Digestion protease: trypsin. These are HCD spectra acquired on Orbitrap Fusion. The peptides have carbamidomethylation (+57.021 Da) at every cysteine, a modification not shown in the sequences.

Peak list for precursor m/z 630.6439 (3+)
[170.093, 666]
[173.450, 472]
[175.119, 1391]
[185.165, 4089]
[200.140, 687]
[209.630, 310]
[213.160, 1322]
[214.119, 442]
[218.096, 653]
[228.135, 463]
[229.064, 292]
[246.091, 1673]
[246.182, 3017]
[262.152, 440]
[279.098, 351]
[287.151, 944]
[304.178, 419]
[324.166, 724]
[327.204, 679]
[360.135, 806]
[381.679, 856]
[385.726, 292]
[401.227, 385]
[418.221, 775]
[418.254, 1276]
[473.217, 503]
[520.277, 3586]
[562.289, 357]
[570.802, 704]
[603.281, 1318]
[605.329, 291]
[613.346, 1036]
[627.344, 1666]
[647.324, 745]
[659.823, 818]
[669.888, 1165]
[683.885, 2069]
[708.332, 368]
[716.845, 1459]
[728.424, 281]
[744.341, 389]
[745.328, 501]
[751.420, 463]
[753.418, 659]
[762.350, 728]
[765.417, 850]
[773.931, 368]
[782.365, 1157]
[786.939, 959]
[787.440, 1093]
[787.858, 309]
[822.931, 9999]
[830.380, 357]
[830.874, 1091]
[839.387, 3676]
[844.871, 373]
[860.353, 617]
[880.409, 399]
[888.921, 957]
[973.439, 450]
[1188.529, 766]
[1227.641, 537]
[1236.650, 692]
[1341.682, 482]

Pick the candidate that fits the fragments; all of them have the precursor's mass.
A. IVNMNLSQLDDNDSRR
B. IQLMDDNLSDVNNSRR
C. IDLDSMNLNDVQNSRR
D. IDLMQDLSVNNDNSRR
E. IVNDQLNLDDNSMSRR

A
b and y ions matched: 15 for A, 5 for B, 4 for C, 6 for D and 8 for E.

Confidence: near certain
What each peak is:
175.119: y1
185.165: a2
209.630: y3++
213.160: b2
324.166: y5++
327.204: b3
360.135: internal NMN
381.679: y6++
401.227: y3-NH3
418.254: y3
473.217: internal NMNL
603.281: y10++
647.324: y5
659.823: y11++
708.332: y12-NH3++
716.845: y12++
744.341: y6-H2O
745.328: y6-NH3
762.350: y6
782.365: y13++
830.380: y14-H2O++
830.874: y14-NH3++
839.387: y14++
860.353: y7-NH3
880.409: y15-NH3++
888.921: y15++
973.439: y8-NH3
1188.529: y10-NH3